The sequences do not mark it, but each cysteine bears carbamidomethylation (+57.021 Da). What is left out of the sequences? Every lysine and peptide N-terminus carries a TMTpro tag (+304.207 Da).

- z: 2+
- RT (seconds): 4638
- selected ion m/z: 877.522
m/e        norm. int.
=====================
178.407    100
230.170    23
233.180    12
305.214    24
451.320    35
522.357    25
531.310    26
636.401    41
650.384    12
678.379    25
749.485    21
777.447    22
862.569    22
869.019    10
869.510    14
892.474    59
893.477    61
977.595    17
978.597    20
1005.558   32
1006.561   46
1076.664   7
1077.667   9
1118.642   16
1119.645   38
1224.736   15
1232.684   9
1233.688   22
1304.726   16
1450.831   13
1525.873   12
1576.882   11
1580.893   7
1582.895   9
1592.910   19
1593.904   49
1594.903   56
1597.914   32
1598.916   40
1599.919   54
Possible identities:
- PEFVDIINAK, probability 0.99
Chemical formula: C69[13C]14H134N14[15N]4O22; Bond coverage: 8 of 9; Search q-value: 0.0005; Species: Homo sapiens; Observed mass: 1753.029 Da; Stretches of unproven order: P1-E2
Labelled peaks: 305.21 whole tag, 451.32 y1, 522.36 y2, 531.31 b2, 636.40 y3, 650.38 a3, 678.38 b3, 749.49 y4, 777.45 b4, 862.57 y5, 892.47 b5, 893.48 b5 iso1, 977.60 y6, 978.60 y6 iso1, 1005.56 b6, 1076.66 y7, 1077.67 y7 iso1, 1118.64 b7, 1232.68 b8

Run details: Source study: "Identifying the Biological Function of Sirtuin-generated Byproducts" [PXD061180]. The sample material stems from Homo sapiens. Recorded for this sample: strain: HCT116; material: cell lysate; extract: soluble fraction after 48-58 °C heat gradient; multiplexed treatments: water control, O-acetyl-ADP-ribose, ADP-ribose, nicotinamide, NAD, AMP (1 mM each). The proteins underwent trypsin digestion. Spectra from Orbitrap Fusion Lumos, fragmentation method HCD.